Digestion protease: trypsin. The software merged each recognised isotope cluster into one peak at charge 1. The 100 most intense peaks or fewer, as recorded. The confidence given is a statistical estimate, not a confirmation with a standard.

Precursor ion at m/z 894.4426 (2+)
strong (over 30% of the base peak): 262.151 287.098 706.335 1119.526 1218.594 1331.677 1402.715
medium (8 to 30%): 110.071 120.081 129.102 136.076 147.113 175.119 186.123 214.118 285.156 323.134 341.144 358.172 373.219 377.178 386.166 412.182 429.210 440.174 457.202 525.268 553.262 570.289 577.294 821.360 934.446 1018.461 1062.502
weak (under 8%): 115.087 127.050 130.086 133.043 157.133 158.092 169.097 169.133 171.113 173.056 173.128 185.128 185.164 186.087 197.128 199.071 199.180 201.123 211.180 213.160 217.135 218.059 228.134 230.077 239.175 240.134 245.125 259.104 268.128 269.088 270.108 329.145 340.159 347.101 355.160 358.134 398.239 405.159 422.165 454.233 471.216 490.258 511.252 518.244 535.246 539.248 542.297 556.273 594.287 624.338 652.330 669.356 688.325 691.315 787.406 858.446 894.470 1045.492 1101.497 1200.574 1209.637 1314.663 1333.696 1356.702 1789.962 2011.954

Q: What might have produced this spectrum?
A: GDNVAIVGQIDESIDSR
Match confidence: almost certain

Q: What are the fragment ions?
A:
175.119  y1
262.151  y2
377.178  y3
490.258  y4
577.294  y5
706.335  y6
821.360  y7
934.446  y8
1062.502  y9
1119.526  y10
1218.594  y11
1331.677  y12
1402.715  y13
173.056  b2
287.098  b3
386.166  b4
457.202  b5
570.289  b6
669.356  b7
158.092  y1-17
245.125  y2-17
688.325  y6-18
1200.574  y11-18
1314.663  y12-17
269.088  b3-18
440.174  b5-17
553.262  b6-17
652.330  b7-17
259.104  a3
358.172  a4
429.210  a5
542.297  a6
157.133  AI-28 internal
171.113  VA internal
173.128  SI-28 internal
185.128  AI internal
185.164  IV-28 internal
186.087  GQ internal
186.123  NV-28 internal
201.123  SI internal
213.160  IV internal
214.118  NV internal
230.077  DN internal
285.156  NVA internal
329.145  DNV internal
398.239  NVAI internal